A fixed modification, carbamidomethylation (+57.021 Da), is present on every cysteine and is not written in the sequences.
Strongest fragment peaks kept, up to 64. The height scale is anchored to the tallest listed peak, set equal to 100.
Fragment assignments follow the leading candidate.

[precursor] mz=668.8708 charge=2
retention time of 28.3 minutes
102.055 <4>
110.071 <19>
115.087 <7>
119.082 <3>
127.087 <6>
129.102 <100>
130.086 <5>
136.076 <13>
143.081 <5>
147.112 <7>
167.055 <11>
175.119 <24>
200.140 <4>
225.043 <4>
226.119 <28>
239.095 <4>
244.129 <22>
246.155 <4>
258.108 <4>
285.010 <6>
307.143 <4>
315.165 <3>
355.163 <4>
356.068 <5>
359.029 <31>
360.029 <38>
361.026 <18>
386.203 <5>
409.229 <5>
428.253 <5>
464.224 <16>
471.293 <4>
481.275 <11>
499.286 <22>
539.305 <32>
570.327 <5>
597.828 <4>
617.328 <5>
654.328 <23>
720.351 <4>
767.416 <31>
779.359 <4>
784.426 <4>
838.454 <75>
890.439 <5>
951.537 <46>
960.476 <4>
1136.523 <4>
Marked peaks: {"y1+ +R": 175.119, "y2+ +A": 246.155, "y5+ +GVH": 539.305, "y6+ +D": 654.328, "y7+ +I": 767.416, "y8+ +A": 838.454, "y9+ +L": 951.537, "y11++ +DK": 597.828, "b2+ +AA": 143.081, "b3+ +D": 258.108, "b4+ +K": 386.203, "b5+ +L": 499.286, "b6+ +A": 570.327, "b5-H2O+": 481.275, "a2+": 115.087, "a5+": 471.293, "internal DK": 244.129, "internal ADK": 315.165, "internal ADKL": 428.253, "immonium H": 110.071}
Top candidate: AADKLAIDGVHAR
Probability correct: 99%
PTMs: none
Mass error: +0.9 ppm
Intensity explained: 50%
Precursor neutral mass: 1335.727 Da
Stretches of unproven order: G9-H11

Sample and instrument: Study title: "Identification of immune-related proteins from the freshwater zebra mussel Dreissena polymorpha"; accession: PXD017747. Species: Dreissena polymorpha. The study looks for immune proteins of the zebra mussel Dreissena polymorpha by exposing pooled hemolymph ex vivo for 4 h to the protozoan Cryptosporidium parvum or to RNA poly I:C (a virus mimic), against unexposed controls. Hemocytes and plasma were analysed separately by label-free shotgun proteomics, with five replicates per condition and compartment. Digest: trypsin. Note that the instrument was Q Exactive HF.